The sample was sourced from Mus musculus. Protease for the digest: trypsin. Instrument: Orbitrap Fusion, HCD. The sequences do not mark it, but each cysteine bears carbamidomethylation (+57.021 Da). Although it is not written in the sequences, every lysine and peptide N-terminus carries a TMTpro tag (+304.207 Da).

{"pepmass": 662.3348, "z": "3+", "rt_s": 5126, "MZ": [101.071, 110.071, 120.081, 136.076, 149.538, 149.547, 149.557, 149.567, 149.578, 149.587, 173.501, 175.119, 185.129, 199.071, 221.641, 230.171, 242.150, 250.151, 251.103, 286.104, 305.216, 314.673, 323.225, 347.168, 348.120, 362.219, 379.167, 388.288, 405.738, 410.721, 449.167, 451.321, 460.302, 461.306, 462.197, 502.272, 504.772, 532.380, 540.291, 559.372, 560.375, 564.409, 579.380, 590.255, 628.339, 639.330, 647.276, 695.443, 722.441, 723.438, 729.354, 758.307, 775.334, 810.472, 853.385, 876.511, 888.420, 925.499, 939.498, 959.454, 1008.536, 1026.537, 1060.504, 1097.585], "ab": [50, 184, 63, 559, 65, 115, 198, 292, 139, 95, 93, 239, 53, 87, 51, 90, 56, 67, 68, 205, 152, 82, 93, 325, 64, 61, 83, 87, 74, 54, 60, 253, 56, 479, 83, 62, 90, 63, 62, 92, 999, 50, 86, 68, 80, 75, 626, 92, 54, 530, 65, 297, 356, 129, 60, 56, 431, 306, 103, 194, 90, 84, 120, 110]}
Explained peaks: 175.119 [y1], 347.168 [y3], 462.197 [y4], 590.255 [y5], 647.276 [y6], 775.334 [y7], 888.420 [y8], 959.454 [y9], 1060.504 [y10], 461.306 [b2], 560.375 [b3], 723.438 [b4], 810.472 [b5], 925.499 [b6], 1026.537 [b7], 1097.585 [b8], 758.307 [y7-NH3], 379.167 [y7-H2O 2+], 1008.536 [b7-H2O], 532.380 [a3], 695.443 [a4], 185.129 [int(AL)], 242.150 [int(LQ)], 251.103 [int(YS)], 101.071 [Imm-Q], 136.076 [Imm-Y], 305.216 [whole tag]
What it could be:
1. GVVYSDTALQGQDGDR | 99%
Modified residues: only the fixed ones; Theoretical neutral mass: 1983.9822 Da; Matched intensity: 65%; Bonds covered: 13 of 15; Species: Mus musculus; Neutral mass: 1983.983 Da; Order taken from the database: G1-V2, G14-D15